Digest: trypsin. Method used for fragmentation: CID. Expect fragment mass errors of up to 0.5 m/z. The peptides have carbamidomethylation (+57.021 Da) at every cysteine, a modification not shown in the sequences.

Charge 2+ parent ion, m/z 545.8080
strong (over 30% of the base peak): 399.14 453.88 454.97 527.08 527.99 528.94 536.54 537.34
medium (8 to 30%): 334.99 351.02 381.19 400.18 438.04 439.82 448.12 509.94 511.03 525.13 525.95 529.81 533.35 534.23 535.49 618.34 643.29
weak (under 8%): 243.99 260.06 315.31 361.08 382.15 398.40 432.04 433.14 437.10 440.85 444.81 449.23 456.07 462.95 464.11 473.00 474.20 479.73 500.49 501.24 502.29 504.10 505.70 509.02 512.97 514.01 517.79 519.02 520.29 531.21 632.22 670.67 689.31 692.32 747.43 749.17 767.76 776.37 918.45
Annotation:
536.54,precursor-H2O²⁺
448.12,y(4)
643.29,b(8)
618.34,y(6)
776.37,y(8)
361.08,y(3)
689.31,y(7)
502.29,y(5)-NH3
315.31,b(4)
918.45,y(10)
243.99,b(3)
449.23,y(4)+i
Possible sequences: {"ATAASAVASLTK": 0.99}
PTMs: none | Molecular formula: C46H83N13O17 | Mass error: -1.4 ppm | Observed mass: 1089.601 Da | Residues whose order the peaks leave open: A1-T2, V7-A8, L10-K12